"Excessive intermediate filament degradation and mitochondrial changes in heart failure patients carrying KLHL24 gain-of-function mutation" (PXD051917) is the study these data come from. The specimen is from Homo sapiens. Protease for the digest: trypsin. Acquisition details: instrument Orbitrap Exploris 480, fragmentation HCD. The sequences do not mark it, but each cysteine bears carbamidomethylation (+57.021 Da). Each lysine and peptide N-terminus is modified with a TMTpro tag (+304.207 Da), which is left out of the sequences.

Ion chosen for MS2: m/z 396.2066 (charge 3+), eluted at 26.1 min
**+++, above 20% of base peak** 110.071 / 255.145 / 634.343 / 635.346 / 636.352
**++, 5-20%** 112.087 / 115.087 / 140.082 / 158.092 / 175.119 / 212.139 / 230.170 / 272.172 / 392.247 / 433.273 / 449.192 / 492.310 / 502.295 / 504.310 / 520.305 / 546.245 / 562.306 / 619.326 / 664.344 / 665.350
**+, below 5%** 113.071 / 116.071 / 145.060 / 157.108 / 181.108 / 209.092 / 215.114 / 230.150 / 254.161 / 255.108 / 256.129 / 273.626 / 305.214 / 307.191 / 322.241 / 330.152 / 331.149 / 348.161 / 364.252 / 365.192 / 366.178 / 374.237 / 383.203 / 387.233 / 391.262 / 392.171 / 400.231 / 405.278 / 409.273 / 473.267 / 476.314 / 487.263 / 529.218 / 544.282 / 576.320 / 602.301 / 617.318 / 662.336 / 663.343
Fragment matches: 175.119: y1; 392.171: y3; 449.192: y4; 546.245: y5; 273.626: y5(2+); 433.273: b1; 504.310: b2; 157.108: y1-H2O; 158.092: y1-NH3; 215.114: y2-NH3; 529.218: y5-NH3; 405.278: a1; 476.314: a2; 110.071: imm. H; 112.087: imm. R-NH3; 305.214: tag ion
Best hit: QAHPGCGR
ID confidence: 99%
Calculated monoisotopic mass: 1185.5998 Da | Precursor mass error: -1.5 ppm | Matched intensity: 27% | Cleavages seen: 6 of 7 | Protein: E3 ubiquitin-protein ligase MYCBP2 (MYCBP2, O75592) | Organism: Homo sapiens | Observed mass: 1185.598 Da